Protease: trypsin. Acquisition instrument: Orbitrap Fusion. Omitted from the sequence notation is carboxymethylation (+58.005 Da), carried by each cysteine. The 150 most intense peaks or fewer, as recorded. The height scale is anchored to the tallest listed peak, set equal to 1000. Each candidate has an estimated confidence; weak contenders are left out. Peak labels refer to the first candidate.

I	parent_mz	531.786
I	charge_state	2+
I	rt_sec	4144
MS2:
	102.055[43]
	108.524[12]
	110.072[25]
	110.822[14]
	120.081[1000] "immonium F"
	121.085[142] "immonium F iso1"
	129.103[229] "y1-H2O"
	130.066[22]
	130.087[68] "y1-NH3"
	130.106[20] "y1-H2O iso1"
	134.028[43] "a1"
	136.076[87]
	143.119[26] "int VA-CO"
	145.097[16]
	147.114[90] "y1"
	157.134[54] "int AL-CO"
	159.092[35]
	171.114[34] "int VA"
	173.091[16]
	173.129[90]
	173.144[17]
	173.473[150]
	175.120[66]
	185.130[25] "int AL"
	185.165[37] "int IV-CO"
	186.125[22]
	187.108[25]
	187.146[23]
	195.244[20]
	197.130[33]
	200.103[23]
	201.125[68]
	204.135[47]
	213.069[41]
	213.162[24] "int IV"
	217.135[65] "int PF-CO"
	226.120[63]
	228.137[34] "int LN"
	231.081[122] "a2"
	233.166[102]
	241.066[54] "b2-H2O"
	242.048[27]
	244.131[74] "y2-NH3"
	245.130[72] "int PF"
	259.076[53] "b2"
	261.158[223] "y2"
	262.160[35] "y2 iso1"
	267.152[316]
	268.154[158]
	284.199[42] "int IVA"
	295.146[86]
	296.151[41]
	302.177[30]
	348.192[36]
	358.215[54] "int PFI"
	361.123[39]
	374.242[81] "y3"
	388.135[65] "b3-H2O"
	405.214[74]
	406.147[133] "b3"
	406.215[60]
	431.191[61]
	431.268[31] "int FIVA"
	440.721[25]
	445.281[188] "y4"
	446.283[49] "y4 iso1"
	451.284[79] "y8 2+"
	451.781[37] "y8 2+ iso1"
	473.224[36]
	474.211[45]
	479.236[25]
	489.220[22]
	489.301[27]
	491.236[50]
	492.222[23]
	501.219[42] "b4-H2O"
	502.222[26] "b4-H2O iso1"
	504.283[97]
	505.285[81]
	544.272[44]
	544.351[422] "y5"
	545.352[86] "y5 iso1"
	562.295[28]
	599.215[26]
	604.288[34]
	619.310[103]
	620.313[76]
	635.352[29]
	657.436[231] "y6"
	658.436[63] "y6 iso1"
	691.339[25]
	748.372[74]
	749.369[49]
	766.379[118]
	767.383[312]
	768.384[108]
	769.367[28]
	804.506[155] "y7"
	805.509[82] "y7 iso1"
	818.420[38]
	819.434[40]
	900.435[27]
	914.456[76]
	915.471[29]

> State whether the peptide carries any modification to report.
No, none to report.

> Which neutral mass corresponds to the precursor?
A neutral mass of 1061.557 Da follows from (m/z − 1.00728) × 2.

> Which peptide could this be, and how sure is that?
CPFIVALNK (high)
Likely interfering peptide: FFFDVGSNK [z=2] - b2 295.15, y3 348.19, y4 405.21, y5 504.28, y6 619.31, y7 766.38